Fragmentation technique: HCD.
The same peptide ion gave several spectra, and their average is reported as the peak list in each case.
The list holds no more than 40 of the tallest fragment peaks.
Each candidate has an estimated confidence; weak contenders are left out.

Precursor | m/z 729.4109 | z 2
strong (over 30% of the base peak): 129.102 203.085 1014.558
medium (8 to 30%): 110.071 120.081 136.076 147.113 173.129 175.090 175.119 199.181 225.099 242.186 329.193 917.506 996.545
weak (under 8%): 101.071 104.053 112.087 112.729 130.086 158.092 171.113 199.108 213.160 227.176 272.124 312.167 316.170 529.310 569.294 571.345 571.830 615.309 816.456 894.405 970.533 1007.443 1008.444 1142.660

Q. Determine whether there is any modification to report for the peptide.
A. No reportable modification.

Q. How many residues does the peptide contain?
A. Its length is 14 residues.

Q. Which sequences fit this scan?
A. MALKPTSSITVPGR
ID confidence: 99%

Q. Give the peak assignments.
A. y(1) 175.119 | y(3) 329.193 | y(5) 529.310 | y(9) 917.506 | y(10) 1014.558 | y(11) 1142.660 | y(11)^2+ 571.830 | b(2) 203.085 | b(3) 316.170 | y(1)-NH3 158.092 | y(3)-NH3 312.167 | y(10)-H2O 996.545 | a(2) 175.090 | int. PT-CO 171.113 | int. PT 199.108 | int. LK 242.186 | imm. M 104.053 | imm. R-NH3 112.087

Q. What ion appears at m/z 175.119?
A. m/z 175.119, ion y(1), the last residue (R), charge 1+.

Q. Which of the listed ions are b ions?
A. b2 and b3.

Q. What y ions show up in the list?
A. y1, y3, y5, y9, y10 and y11.

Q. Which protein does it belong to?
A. Chorismate synthase (aroC, P12008), residues 290 to 303.